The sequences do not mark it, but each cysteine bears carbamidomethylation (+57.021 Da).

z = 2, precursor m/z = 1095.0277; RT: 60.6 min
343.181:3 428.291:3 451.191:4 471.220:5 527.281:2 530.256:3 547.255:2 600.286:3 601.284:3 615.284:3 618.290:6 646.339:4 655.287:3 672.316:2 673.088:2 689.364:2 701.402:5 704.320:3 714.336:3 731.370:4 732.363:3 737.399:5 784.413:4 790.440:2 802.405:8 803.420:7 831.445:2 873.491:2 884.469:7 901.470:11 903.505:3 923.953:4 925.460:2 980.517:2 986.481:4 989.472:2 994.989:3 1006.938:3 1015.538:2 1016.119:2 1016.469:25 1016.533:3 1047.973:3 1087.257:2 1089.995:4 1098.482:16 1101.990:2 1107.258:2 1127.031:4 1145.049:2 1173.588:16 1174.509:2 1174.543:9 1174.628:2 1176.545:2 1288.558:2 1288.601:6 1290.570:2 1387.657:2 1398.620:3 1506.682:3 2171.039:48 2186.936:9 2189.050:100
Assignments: y4 530.256; y6 +SS 704.320; y10 1016.469; y12 +GT 1174.543; y13 +N 1288.601; y14 +V 1387.657; y18^2 923.953; y20^2 +AA 994.989; b5 471.220; b6 +F 618.290; b8 +AL 802.405; b9 +V 901.470; b10 +N 1015.538; b12 +GT 1173.588; y20-NH3^2 986.481; b6-H2O 600.286; b8-H2O 784.413; b9-NH3 884.469; parent 2189.050
Best hit: EAAAQFALVNGTPGGTSSYGYK
How sure: 0.90
Also possible: none
Calculated mass: 2188.0437 Da
Bonds covered: 10 of 21
Protein's organism: Flavobacterium johnsoniae
Peptide ends: one end was not made by the enzyme
Residues whose order the peaks leave open: E1-A2, A7-L8, G11-T12, P13-T16, Y19-K22

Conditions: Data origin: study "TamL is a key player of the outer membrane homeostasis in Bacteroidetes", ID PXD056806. The material is from Flavobacterium johnsoniae. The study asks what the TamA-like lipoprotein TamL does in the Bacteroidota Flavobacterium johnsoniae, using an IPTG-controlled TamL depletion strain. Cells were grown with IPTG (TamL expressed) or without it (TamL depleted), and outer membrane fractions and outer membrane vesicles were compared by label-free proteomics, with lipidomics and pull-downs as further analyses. Experimental condition: medium: CYE medium. Enzymatic digestion was performed using trypsin. MS used: timsTOF Pro.